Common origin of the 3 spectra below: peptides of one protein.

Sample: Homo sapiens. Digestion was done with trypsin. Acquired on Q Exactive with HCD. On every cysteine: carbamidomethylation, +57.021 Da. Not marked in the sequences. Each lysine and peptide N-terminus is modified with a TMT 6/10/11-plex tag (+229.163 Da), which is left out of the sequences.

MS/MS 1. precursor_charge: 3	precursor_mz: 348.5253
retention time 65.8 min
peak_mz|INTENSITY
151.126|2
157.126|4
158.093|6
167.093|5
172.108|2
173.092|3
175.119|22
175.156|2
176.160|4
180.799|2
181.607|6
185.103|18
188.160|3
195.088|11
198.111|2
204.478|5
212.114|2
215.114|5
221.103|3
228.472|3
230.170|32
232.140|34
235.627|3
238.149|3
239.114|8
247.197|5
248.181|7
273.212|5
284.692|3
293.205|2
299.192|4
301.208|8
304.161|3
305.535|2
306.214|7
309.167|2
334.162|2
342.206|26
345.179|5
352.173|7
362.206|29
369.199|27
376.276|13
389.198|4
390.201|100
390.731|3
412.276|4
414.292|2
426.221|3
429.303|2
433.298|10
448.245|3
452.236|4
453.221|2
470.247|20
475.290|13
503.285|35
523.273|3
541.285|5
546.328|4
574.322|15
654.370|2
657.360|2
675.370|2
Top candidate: CLATHGR
Estimated confidence: 99%
Fragment ions: 175.119 [y1], 232.140 [y2], 369.199 [y3], 185.103 [y3++], 470.247 [y4], 235.627 [y4++], 541.285 [y5], 654.370 [y6], 390.201 [b1], 503.285 [b2], 574.322 [b3], 675.370 [b4], 158.093 [y1-NH3], 215.114 [y2-NH3], 352.173 [y3-NH3], 452.236 [y4-H2O], 453.221 [y4-NH3], 523.273 [y5-H2O], 657.360 [b4-H2O], 426.221 [b6-H2O++], 362.206 [a1], 475.290 [a2], 546.328 [a3], 167.093 [HG-CO internal], 173.092 [AT internal], 195.088 [HG internal], 221.103 [TH-H2O internal], 239.114 [TH internal], 230.170 [intact tag]

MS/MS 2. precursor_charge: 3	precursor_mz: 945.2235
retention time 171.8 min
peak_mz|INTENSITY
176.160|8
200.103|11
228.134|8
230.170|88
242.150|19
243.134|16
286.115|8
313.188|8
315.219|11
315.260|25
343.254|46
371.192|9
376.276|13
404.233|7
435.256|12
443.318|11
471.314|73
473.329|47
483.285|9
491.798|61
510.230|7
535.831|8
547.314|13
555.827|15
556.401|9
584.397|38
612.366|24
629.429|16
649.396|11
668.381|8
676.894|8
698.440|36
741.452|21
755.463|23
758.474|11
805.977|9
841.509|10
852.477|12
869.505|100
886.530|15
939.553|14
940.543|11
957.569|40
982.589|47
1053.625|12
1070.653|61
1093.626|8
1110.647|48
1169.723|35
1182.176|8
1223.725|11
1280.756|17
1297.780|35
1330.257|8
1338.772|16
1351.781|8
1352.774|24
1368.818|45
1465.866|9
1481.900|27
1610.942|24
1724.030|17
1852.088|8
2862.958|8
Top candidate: LQLNGNLQLELAQVLAQERPK
Estimated confidence: 99%
Fragment ions: 376.276 [y1], 473.329 [y2], 629.429 [y3], 315.219 [y3++], 758.474 [y4], 886.530 [y5], 957.569 [y6], 1070.653 [y7], 535.831 [y7++], 1169.723 [y8], 1297.780 [y9], 649.396 [y9++], 1368.818 [y10], 1481.900 [y11], 741.452 [y11++], 1610.942 [y12], 805.977 [y12++], 1724.030 [y13], 1852.088 [y14], 1182.176 [y19++], 343.254 [b1], 471.314 [b2], 584.397 [b3], 698.440 [b4], 755.463 [b5], 869.505 [b6], 982.589 [b7], 1110.647 [b8], 1223.725 [b9], 1352.774 [b10], 1465.866 [b11], 435.256 [y5-NH3++], 940.543 [y6-NH3], 1053.625 [y7-NH3], 1280.756 [y9-NH3], 1351.781 [y10-NH3], 852.477 [b6-NH3], 1093.626 [b8-NH3], 315.260 [a1], 443.318 [a2], 556.401 [a3], 841.509 [a6], 939.553 [p-NH3+++], 200.103 [AQ internal], 228.134 [LN internal], 242.150 [QL internal], 243.134 [LE internal], 286.115 [NGN internal], 313.188 [LAQ internal], 371.192 [QLE internal], 230.170 [intact tag]

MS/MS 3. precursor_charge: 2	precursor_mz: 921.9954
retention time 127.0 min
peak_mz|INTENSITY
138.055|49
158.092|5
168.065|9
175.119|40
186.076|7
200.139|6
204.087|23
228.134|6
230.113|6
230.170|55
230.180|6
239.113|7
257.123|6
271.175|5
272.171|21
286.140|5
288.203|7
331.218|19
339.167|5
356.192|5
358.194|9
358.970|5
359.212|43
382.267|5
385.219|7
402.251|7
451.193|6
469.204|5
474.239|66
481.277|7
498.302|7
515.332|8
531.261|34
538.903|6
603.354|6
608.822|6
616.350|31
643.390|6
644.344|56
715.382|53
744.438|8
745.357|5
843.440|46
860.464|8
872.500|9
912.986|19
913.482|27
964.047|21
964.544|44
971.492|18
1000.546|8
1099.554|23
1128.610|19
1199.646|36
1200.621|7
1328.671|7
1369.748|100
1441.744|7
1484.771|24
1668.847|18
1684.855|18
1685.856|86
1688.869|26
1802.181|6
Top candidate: EDGLAQQQTQLNLR
Estimated confidence: 99%
Fragment ions: 175.119 [y1], 288.203 [y2], 402.251 [y3], 515.332 [y4], 643.390 [y5], 744.438 [y6], 872.500 [y7], 1000.546 [y8], 1128.610 [y9], 1199.646 [y10], 1369.748 [y12], 1484.771 [y13], 359.212 [b1], 474.239 [b2], 531.261 [b3], 644.344 [b4], 715.382 [b5], 843.440 [b6], 971.492 [b7], 1099.554 [b8], 1200.621 [b9], 1328.671 [b10], 1441.744 [b11], 1668.847 [b13], 158.092 [y1-NH3], 271.175 [y2-NH3], 385.219 [y3-NH3], 498.302 [y4-NH3], 331.218 [a1], 616.350 [a4], 912.986 [p-H2O++], 913.482 [p-NH3++], 200.139 [LN-CO internal], 228.134 [LN internal], 230.113 [QT internal], 257.123 [QQ internal], 286.140 [DGL internal], 356.192 [QLN internal], 230.170 [intact tag]

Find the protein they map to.
Fatty acid synthase (FASN, P49327).